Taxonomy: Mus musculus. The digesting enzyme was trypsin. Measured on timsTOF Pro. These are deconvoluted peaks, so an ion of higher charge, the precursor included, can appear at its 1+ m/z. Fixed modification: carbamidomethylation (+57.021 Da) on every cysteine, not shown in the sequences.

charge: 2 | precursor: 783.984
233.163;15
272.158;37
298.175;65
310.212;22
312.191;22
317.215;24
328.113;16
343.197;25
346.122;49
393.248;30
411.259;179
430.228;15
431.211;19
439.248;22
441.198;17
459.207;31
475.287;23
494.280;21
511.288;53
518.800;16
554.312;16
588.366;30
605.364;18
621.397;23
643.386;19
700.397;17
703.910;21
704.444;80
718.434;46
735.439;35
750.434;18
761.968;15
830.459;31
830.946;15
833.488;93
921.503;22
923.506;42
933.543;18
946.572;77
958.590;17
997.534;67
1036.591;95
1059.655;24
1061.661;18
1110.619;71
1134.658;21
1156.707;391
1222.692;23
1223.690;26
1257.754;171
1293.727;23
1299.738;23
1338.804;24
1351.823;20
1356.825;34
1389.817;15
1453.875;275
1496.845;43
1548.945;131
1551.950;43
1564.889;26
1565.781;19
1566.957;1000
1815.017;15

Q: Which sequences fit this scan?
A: LPVTPILEGFVILR - 0.99

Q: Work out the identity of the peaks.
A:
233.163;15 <n/a>
272.158;37 <n/a>
298.175;65 <int(PVT)>
310.212;22 <b3+>
312.191;22 <int(TPI)>
317.215;24 <n/a>
328.113;16 <n/a>
343.197;25 <n/a>
346.122;49 <n/a>
393.248;30 <b4-H2O+>
411.259;179 <b4+>
430.228;15 <n/a>
431.211;19 <n/a>
439.248;22 <n/a>
441.198;17 <n/a>
459.207;31 <n/a>
475.287;23 <n/a>
494.280;21 <n/a>
511.288;53 <n/a>
518.800;16 <n/a>
554.312;16 <n/a>
588.366;30 <n/a>
605.364;18 <n/a>
621.397;23 <b6+>
643.386;19 <n/a>
700.397;17 <n/a>
703.910;21 <n/a>
704.444;80 <y6+>
718.434;46 <y13-H2O++>
735.439;35 <n/a>
750.434;18 <n/a>
761.968;15 <n/a>
830.459;31 <n/a>
830.946;15 <n/a>
833.488;93 <y7+>
921.503;22 <n/a>
923.506;42 <n/a>
933.543;18 <n/a>
946.572;77 <y8+>
958.590;17 <n/a>
997.534;67 <n/a>
1036.591;95 <n/a>
1059.655;24 <y9+>
1061.661;18 <n/a>
1110.619;71 <n/a>
1134.658;21 <n/a>
1156.707;391 <y10+>
1222.692;23 <n/a>
1223.690;26 <n/a>
1257.754;171 <y11+>
1293.727;23 <n/a>
1299.738;23 <n/a>
1338.804;24 <y12-H2O+>
1351.823;20 <n/a>
1356.825;34 <y12+>
1389.817;15 <n/a>
1453.875;275 <y13+>
1496.845;43 <n/a>
1548.945;131 <n/a>
1551.950;43 <n/a>
1564.889;26 <n/a>
1565.781;19 <n/a>
1566.957;1000 <parent+>
1815.017;15 <n/a>

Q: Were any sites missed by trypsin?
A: It has none.

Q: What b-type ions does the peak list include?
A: b3, b4 and b6.

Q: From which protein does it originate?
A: 26S proteasome non-ATPase regulatory subunit 2 (Psmd2, Q8VDM4), residues 888 to 901.